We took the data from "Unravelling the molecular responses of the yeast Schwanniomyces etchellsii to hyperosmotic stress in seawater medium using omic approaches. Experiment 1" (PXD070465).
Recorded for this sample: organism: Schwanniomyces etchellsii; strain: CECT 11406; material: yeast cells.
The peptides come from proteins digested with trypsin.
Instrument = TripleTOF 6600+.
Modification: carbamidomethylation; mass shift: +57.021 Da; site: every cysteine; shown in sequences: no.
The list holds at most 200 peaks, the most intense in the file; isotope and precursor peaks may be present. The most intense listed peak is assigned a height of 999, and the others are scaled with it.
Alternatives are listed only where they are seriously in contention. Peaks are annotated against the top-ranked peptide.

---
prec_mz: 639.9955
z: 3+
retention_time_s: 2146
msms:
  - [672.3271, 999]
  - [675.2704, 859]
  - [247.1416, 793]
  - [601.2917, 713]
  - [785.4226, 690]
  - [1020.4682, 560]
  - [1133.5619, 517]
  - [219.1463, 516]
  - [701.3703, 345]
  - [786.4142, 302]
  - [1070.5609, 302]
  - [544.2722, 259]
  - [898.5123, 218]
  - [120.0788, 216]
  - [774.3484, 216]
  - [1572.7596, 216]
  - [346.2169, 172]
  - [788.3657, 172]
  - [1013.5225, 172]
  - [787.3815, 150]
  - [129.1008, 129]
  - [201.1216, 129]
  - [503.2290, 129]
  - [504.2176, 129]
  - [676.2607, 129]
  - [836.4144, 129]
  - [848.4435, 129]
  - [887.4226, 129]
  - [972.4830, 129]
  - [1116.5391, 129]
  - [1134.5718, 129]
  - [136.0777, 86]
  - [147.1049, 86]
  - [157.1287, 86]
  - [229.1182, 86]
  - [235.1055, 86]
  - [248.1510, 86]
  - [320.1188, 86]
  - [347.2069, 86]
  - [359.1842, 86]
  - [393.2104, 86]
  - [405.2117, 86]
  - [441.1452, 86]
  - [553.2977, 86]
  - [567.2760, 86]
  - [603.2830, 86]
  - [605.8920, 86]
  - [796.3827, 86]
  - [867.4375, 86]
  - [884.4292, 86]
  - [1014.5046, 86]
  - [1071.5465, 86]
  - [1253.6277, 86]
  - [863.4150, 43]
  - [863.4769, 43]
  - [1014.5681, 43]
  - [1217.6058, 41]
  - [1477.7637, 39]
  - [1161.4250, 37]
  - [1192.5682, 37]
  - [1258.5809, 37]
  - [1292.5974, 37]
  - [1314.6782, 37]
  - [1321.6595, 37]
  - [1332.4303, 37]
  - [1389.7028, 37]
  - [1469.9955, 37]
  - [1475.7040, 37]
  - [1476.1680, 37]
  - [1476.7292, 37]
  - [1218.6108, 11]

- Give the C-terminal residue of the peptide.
  Lysine, written K.

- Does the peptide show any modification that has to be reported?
  The answer is no.

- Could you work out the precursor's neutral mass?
  1916.965 Da, where the mass equals 3 times (m/z − 1.00728).

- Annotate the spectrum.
  672.3271 [y6], 247.1416 [b2], 601.2917 [y5], 785.4226 [y7], 1020.4682 [b10], 1133.5619 [b11], 219.1463 [a2], 701.3703 [b7], 1070.5609 [y10], 544.2722 [y4], 898.5123 [y8], 120.0788 [imm(F)], 1572.7596 [y15], 346.2169 [b3], 1013.5225 [y9], 129.1008 [y1-H2O], 201.1216 [y2-NH3], 836.4144 [y16++], 848.4435 [b8], 887.4226 [b9-H2O], 1116.5391 [b11-NH3], 1134.5718 [b11 M+1], 136.0777 [imm(Y)], 229.1182 [internal-DI], 235.1055 [internal-YA], 320.1188 [internal-FGD], 393.2104 [y7++], 405.2117 [internal-LAGY], 1217.6058 [y11], 1475.7040 [y14], 1218.6108 [y11 M+1]

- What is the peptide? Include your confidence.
  FVVPSGNFGDILAGYYAK (almost certain)

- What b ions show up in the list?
  b2, b3, b7, b8, b10 and b11.

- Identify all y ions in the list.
  y4, y5, y6, y7, y8, y9, y10, y11, y14, y15 and y16.

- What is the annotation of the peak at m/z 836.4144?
  Ion y16++ is the peak at m/z 836.4144: the last 16 residues (VPSGNFGDILAGYYAK), charge 2+.

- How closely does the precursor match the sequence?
  With a calculated m/z of 639.9964, the error comes to -1.3 ppm.